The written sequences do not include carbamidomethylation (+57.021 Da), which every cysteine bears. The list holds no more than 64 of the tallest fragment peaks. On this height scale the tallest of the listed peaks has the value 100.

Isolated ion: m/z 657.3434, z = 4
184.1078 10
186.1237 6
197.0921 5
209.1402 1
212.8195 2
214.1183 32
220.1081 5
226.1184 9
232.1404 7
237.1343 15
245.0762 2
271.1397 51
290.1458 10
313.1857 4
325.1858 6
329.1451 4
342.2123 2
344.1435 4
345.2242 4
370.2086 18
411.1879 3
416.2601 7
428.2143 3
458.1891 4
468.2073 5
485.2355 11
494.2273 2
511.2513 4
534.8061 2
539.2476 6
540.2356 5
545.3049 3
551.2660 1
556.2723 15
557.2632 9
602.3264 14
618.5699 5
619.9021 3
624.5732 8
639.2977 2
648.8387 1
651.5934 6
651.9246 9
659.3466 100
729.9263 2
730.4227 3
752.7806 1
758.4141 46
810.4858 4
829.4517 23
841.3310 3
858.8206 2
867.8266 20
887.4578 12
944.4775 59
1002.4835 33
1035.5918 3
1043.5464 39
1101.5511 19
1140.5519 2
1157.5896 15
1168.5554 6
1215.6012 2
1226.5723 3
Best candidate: [Carbamyl]-EEKTAVNALWGKVNVDAVGGEALGR 90%
Modified residues: carbamylation on the N-terminus
Molecular formula: C113H184N34O38
From protein: Hemoglobin subunit delta (HBD, P02042)
Position in protein: 7-31
Assigned peaks: y7 = 659.3466, y10 = 944.4775, y8 = 758.4141, y11 = 1043.5464, internal VN = 214.1183, y9 = 829.4517, y12 = 1157.5896, y6 = 602.3264, y4 = 416.2601, y2 = 232.1404, b10-NH3 = 1168.5554, internal GK = 186.1237, internal VNV = 313.1857, y3 = 345.2242, internal NVD = 329.1451, internal VNVD = 428.2143, y5 = 545.3049, internal KVN = 342.2123

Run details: The sample material stems from Homo sapiens. Conditions of this sample: material: lung tissue; clinical group: adjacent non-malignant lung tissue; method: nanoLC-MS/MS, Q Exactive Plus, data-dependent, label-free. The technique used to fragment the peptides was HCD.